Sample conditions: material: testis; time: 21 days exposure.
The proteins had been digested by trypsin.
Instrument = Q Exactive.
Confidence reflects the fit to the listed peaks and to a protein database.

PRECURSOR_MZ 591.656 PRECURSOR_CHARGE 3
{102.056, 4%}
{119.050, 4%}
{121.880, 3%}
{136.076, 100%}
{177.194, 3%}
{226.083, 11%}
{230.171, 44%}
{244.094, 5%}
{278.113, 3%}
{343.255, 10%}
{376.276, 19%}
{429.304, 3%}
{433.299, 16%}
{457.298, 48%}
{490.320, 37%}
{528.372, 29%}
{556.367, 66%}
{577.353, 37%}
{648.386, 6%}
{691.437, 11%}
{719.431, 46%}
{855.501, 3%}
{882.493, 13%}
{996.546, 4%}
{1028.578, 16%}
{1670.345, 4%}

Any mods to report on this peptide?
Yes, the following: a TMT 6/10/11-plex tag on the N-terminus and a TMT 6/10/11-plex tag on K12.

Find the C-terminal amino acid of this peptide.
It is lysine (K).

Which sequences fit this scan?
(tmt)-INVYYNEASGGK(tmt)
Conf.: 0.99

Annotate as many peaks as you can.
102.056: imm(E), 136.076: imm(Y), 226.083: internal-NE-H2O, 230.171: whole tag, 244.094: internal-NE, 278.113: internal-YN, 343.255: b1, 376.276: y1, 429.304: a2, 433.299: y2, 457.298: b2, 490.320: y3, 528.372: a3, 556.367: b3, 577.353: y4, 648.386: y5, 691.437: a4, 719.431: b4, 882.493: b5, 996.546: b6